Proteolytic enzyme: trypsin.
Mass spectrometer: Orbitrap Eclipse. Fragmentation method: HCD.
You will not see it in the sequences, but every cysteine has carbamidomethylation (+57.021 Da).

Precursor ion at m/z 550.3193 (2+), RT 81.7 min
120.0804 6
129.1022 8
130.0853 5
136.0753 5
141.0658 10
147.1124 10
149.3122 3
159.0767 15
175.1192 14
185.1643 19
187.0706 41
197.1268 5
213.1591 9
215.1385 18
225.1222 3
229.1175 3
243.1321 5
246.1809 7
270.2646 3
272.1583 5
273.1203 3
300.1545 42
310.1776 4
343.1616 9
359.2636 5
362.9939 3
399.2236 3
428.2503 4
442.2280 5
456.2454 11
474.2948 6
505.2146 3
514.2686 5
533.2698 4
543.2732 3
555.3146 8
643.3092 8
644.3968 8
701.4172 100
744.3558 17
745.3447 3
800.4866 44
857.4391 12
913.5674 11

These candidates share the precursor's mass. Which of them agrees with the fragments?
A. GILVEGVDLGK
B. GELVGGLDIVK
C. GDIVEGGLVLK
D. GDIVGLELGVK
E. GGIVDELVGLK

B, which is GELVGGLDIVK. How many b and y ions match? 1 for A, 12 for B, 2 for C, 4 for D and 2 for E.

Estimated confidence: secure, 99%
Fragment matches: 129.1022 (y1-H2O+), 130.0853 (y1-NH3+), 147.1124 (y1+), 159.0767 (a2+), 185.1643 (int(LV-CO)), 187.0706 (b2+), 213.1591 (int(LV)), 229.1175 (int(LD)), 246.1809 (y2+), 272.1583 (a3+), 300.1545 (b3+), 343.1616 (int(GGLD)), 359.2636 (y3+), 399.2236 (b4+), 428.2503 (a5+), 456.2454 (b5+), 474.2948 (y4+), 644.3968 (y6+), 701.4172 (y7+), 800.4866 (y8+), 913.5674 (y9+)
Looks chimeric with: ELLTEFGYK [z=2] - 243.1321 (b2+), 310.1776 (y2+), 514.2686 (y4+), 643.3092 (y5+), 744.3558 (y6+), 857.4391 (y7+)